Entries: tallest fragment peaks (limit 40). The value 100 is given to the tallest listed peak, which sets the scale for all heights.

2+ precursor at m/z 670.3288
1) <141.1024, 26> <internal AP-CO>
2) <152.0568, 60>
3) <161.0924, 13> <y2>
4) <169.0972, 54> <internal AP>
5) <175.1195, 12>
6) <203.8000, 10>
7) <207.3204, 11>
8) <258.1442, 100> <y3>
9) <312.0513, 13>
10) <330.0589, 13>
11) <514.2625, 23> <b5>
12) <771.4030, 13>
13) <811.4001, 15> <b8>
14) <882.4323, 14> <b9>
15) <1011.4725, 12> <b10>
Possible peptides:
- (cam)-KAEGAPAEAEAPAA	20%
- K(cam)AEGAPAEAEAPAA	20%
- none of these	60%
Neutral mass: 1338.643 Da

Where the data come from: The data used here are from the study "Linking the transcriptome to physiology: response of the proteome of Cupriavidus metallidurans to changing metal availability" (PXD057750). organism=Cupriavidus metallidurans CH34. Recorded for this sample: medium: Tris-buffered mineral salt medium with sodium gluconate. Cleavage enzyme: trypsin. The instrument in this experiment was Orbitrap Exploris 480; ions were fragmented by HCD.